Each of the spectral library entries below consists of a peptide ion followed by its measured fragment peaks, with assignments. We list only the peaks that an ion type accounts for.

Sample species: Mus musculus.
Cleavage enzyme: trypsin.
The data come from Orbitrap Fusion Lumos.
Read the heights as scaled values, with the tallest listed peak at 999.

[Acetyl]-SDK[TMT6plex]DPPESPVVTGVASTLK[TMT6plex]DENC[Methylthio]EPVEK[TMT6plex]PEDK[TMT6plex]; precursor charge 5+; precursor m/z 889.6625
102.055 / 50 a1
169.133 / 199 internal-PV-CO
197.128 / 143 internal-PV
227.102 / 73 internal-PE
230.170 / 669 intact tag
284.161 / 60 internal-SPV
314.135 / 56 internal-PES
324.155 / 93 internal-PPE
376.276 / 443 y1
407.711 / 102 b5++
411.188 / 96 internal-PPES
473.292 / 92 y2-H2O
537.831 / 75 y5++
553.335 / 52 internal-PVVTGV
588.320 / 54 internal-DK[TMT6plex]D
602.336 / 125 b3
699.351 / 91 b4-H2O
700.415 / 272 y8++
717.362 / 999 b4
717.400 / 204 y4
814.414 / 148 b5
898.803 / 96 y17+++
922.480 / 103 y18+++
955.509 / 61 y19+++
960.973 / 51 y12++
961.478 / 68 b17-NH3++
974.513 / 197 y20+++
1008.197 / 135 y21+++
1008.530 / 360 y21+++ 13C
1040.510 / 165 b7
1041.217 / 89 y22+++
1041.549 / 188 y22+++ 13C
1109.533 / 107 b8-H2O
1127.543 / 208 b8
1399.822 / 58 y8
Probability correct: 0.99